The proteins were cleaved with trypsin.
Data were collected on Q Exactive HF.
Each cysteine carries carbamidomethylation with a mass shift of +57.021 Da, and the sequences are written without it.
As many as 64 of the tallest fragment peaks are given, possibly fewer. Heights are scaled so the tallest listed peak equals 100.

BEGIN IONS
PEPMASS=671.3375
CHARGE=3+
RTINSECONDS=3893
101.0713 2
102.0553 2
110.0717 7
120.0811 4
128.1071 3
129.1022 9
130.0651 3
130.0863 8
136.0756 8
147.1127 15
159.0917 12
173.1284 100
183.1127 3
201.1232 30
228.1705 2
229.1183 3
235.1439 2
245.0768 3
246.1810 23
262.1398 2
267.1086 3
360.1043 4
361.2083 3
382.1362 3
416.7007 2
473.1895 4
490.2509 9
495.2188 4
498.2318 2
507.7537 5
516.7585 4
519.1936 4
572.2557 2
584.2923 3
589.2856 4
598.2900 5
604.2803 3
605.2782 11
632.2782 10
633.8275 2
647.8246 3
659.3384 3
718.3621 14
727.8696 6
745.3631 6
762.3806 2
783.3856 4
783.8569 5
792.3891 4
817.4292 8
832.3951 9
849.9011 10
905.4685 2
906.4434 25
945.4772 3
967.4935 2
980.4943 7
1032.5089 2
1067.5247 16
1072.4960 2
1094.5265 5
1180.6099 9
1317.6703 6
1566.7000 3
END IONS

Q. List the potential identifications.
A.
#1 SLLDEHHISYVIDEDVK: 0.99

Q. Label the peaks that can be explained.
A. 102.0553 E immonium; 110.0717 H immonium; 129.1022 y1-H2O+; 130.0863 y1-NH3+; 136.0756 Y immonium; 147.1127 y1+; 173.1284 a2+; 183.1127 b2-H2O+; 201.1232 b2+; 228.1705 y2-H2O+; 229.1183 int LD; 245.0768 int DE; 246.1810 y2+; 267.1086 int EH; 360.1043 int DED; 361.2083 y3+; 382.1362 int DEH; 416.7007 b7++; 473.1895 int IDED; 490.2509 y4+; 495.2188 int LDEH; 507.7537 b9-H2O++; 516.7585 b9++; 519.1936 int DEHH; 589.2856 b10-H2O++; 598.2900 b10++; 605.2782 y5+; 647.8246 b11++; 659.3384 y11++; 718.3621 y6+; 727.8696 y12++; 783.3856 y13-H2O++; 792.3891 y13++; 817.4292 y7+; 832.3951 b7+; 849.9011 y14++; 906.4434 y15++; 945.4772 b8+; 980.4943 y8+; 1032.5089 b9+; 1067.5247 y9+; 1180.6099 y10+; 1317.6703 y11+

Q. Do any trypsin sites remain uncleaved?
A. Zero missed sites.

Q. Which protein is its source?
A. Cytospin-A (Specc1l, Q2KN98), residues 469 to 485.

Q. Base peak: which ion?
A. The signal at m/z 173.1284 is annotated a2+: the first 2 residues (SL), charge 1+, minus CO.